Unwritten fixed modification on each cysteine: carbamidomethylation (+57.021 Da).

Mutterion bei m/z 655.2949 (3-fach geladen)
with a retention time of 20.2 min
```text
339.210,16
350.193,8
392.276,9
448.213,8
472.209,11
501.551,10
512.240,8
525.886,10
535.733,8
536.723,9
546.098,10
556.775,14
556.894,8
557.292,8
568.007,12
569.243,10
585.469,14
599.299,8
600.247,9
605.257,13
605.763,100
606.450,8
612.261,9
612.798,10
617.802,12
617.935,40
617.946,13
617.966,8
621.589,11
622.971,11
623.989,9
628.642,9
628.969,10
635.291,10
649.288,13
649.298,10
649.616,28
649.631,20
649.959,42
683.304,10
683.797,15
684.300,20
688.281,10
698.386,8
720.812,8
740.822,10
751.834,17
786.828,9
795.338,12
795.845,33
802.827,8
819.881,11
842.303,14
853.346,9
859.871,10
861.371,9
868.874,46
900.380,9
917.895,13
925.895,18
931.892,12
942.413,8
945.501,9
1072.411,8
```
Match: LNFSHGTHEY[+79.9663]HAETIK, 99%
Modified residues: phosphorylation on Y10; Elemental formula: C84H123N24O29P; Matched intensity: 23%; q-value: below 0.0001; Neutral mass: 1962.863 Da
Fragment matches:
512.240,b9++
535.733,y8++
599.299,b5
649.288,p-H2O+++
649.616,p-NH3+++
683.304,y11++
698.386,y6
751.834,y12++
786.828,y13-NH3++
795.338,y13++
859.871,y14-H2O++
868.874,y14++
900.380,b15-H2O++
925.895,y15++

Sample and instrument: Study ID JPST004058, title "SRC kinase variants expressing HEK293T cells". Taxon: Homo sapiens. Protein digestion was performed with trypsin.